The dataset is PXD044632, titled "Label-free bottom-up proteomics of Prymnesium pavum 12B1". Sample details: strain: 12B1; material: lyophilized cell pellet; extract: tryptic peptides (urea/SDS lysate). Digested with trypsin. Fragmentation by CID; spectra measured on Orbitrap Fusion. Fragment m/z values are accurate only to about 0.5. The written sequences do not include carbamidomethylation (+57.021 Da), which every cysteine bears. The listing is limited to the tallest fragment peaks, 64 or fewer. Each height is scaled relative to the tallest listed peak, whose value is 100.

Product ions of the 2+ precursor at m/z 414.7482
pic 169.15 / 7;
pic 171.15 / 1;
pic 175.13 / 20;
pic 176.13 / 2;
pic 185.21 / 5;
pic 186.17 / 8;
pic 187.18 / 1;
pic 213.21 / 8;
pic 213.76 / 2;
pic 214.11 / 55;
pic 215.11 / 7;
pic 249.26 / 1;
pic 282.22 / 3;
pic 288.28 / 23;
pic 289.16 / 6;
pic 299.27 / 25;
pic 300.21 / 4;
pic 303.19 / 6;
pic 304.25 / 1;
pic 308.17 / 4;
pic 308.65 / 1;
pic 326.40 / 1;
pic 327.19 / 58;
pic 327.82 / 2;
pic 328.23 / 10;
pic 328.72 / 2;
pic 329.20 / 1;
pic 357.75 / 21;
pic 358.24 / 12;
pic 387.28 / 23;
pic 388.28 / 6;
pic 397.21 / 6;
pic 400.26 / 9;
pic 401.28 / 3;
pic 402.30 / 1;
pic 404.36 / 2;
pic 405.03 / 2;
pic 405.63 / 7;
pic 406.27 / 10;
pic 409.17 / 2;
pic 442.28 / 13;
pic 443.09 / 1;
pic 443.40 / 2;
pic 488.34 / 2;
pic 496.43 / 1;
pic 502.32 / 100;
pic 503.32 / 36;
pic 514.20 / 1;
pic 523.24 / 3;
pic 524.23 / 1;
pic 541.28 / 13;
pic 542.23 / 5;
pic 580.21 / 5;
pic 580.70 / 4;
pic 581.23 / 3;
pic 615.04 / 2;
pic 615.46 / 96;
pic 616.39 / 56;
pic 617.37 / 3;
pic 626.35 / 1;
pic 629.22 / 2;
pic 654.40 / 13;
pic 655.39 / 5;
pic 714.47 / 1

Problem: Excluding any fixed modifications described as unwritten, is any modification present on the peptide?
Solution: No, none.

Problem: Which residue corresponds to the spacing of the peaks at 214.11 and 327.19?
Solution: Taking the difference yields 113.08, in agreement with leucine or isoleucine (L/I), residue mass 113.08.

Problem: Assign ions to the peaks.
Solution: 175.13 is y1 +R, 288.28 is y2 +I, 387.28 is y3 +V, 502.32 is y4 +D, 615.46 is y5 +L, 308.17 is y5^2, 357.75 is y6^2 +V, 214.11 is b3 +GGV, 327.19 is b4 +L, 442.28 is b5 +D, 541.28 is b6 +V, 654.40 is b7 +I, 523.24 is b6-H2O, 186.17 is a3, 299.27 is a4 or y5-H2O^2, 388.28 is y3 iso1, 443.09 is b5 iso1, 503.32 is y4 iso1, 542.23 is b6 iso1, 655.39 is b7 iso1

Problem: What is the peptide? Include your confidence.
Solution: GGVLDVIR (99%)

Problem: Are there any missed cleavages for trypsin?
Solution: Missed cleavages: none.

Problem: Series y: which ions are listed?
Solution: y1, y2, y3, y4, y5 and y6.

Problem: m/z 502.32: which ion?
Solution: The ion observed at m/z 502.32 is y4. It represents the last 4 residues (DVIR), charge 1+.

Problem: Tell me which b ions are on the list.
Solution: b3, b4, b5, b6 and b7.